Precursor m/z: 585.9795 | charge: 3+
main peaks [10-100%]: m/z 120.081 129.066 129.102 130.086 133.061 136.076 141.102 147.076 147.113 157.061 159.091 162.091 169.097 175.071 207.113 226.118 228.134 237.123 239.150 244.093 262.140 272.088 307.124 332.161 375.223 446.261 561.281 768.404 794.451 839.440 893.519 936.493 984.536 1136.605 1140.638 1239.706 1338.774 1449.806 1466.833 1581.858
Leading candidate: SSDQVVRPVNLDALDK
Est. probability: 99%
PTMs: none | Formula: C74H126N22O27 | Theoretical neutral mass: 1754.9163 Da | Precursor mass error: +0.2 ppm | Backbone bonds with an ion: 10 of 15 | Measured neutral mass: 1754.917 Da | Residues whose order the peaks leave open: P8-D12
Ion assignments:
mz,ion
129.102,y(1)-H2O+
130.086,y(1)-NH3+
147.076,a(2)+
147.113,y(1)+
157.061,b(2)-H2O+
175.071,b(2)+
228.134,internal QV
244.093,internal DQ
262.140,y(2)+
272.088,b(3)-H2O+
375.223,y(3)+
446.261,y(4)+
984.536,y(9)+
1140.638,y(10)+
1239.706,y(11)+
1338.774,y(12)+
1449.806,y(13)-NH3+
1466.833,y(13)+
1581.858,y(14)+

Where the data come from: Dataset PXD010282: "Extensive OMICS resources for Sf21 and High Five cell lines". Species listed for the study: Spodoptera frugiperda and Trichoplusia ni. Enzymatic digestion was performed using trypsin. Where isotope peaks gave a fragment's charge, it was converted to its singly charged m/z.